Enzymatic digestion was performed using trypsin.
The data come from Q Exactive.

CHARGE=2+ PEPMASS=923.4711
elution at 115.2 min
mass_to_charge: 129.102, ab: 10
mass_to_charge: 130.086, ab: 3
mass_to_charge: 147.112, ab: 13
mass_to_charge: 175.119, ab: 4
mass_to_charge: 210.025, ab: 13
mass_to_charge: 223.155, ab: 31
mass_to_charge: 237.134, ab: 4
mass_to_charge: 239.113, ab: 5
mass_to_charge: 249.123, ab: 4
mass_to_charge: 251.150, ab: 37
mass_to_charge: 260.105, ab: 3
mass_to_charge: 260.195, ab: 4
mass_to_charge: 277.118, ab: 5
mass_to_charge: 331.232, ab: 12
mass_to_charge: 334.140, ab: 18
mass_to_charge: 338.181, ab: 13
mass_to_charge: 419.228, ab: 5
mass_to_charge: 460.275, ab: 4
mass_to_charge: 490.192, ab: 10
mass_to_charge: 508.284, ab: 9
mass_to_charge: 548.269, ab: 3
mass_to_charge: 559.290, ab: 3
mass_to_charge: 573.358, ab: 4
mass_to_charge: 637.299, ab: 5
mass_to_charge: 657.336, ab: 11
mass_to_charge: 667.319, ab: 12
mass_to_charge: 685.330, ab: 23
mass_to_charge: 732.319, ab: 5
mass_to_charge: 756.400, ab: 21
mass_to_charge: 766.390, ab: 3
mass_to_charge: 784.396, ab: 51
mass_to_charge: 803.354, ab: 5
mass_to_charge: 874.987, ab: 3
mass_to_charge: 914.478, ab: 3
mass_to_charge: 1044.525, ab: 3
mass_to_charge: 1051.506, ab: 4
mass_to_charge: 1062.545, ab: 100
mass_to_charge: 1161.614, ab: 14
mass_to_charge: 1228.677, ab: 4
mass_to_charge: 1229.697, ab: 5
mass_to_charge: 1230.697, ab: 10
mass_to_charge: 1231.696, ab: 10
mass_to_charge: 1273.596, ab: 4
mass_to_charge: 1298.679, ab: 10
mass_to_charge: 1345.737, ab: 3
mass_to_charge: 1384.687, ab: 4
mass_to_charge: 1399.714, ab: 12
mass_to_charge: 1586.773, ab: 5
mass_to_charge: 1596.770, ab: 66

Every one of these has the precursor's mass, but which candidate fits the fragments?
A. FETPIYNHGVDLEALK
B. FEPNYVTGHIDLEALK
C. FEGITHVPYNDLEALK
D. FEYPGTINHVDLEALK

The answer is C. Counting the matched b and y ions gives 9 for A, 9 for B, 18 for C and 9 for D.

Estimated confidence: 99%
Peak identities:
y(9) 1062.545
b(7) 784.396
b(6) 685.330
a(7) 756.400
b(3) 334.140
y(10) 1161.614
y(1) 147.112
int. THV 338.181
y(3) 331.232
y(12) 1399.714
b(6)-H2O 667.319
a(6) 657.336
y(1)-H2O 129.102
int. PYND 490.192
y(11) 1298.679
b(14) 1586.773
int. TH 239.113
b(2) 277.118
b(11)^2 637.299
int. PYNDLE 732.319
y(4) 460.275
y(5) 573.358
b(11) 1273.596
int. HV 237.134
a(2) 249.123
y(2) 260.195
y(1)-NH3 130.086
b(7)-H2O 766.390
prec-H2O^2 914.478
b(9) 1044.525
b(5) 548.269